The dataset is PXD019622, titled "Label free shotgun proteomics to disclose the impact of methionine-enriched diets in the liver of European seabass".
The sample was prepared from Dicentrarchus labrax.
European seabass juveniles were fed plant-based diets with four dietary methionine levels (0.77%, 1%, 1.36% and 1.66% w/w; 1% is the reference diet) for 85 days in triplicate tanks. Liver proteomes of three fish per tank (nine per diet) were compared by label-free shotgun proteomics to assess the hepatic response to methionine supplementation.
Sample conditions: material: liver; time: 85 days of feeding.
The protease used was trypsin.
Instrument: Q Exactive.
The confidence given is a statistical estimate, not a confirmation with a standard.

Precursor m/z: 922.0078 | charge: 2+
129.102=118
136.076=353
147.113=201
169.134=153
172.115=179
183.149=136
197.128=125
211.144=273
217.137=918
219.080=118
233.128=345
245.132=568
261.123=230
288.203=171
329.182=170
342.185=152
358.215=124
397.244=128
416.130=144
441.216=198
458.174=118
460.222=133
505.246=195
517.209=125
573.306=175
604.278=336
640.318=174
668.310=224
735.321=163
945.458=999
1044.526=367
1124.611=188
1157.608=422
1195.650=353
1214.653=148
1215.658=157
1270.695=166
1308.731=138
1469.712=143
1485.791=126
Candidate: MLLGSAILVPLMYYMK
Est. probability: 90%
Monoisotopic mass: 1841.9857 Da; Precursor mass error: +8.3 ppm; Source protein: Cytochrome c1, heme protein, mitochondrial (LOC127371142, A0A8C4ENC9); Order not fixed by the main ion series: M1-L2, G4-A6, P10-L11, Y14-M15
Fragment ions: 129.102 (y1-H2O), 136.076 (immonium Y), 147.113 (y1), 169.134 (internal-VP-CO), 183.149 (internal-PL-CO), 197.128 (internal-VP), 211.144 (internal-PL), 217.137 (a2), 245.132 (b2), 261.123 (y2-NH3), 329.182 (internal-LGSA), 342.185 (internal-PLM), 358.215 (b3), 441.216 (y3), 458.174 (internal-MYY), 505.246 (internal-PLMY), 573.306 (b6), 604.278 (y4), 668.310 (internal-PLMYY), 735.321 (y5), 945.458 (y7), 1044.526 (y8), 1157.608 (y9), 1270.695 (y10), 1485.791 (y13)